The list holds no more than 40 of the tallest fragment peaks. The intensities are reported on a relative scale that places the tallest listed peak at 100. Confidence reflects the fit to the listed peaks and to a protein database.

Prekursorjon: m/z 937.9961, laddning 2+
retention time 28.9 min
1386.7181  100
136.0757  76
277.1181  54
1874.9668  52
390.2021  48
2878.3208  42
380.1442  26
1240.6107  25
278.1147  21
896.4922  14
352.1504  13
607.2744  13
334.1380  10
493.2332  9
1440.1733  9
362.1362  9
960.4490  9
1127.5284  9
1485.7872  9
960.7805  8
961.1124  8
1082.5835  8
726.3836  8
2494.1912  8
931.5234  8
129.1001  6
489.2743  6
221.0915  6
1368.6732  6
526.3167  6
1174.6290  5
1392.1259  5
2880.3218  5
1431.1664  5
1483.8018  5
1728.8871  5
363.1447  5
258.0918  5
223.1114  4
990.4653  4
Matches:
1) FEIVPDKDGKYWHIK 90%
PTMs: none; Molecular formula: C90H131N21O23; Monoisotopic mass: 1873.9727 Da; Precursor mass error: +2.7 ppm; Bonds covered: 6 of 14; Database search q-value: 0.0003
Annotation: 136.08 Y immonium | 277.12 b2 | 390.20 b3 | 489.27 b4 | 931.52 y7 | 1174.63 y9 | 1386.72 y11 | 1485.79 y12 | 1728.89 b14

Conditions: The sample material stems from Cucumis melo var. momordica. Sample details: material: phloem sap extracellular vesicles. Protease for the digest: trypsin. Instrument = TripleTOF 5600.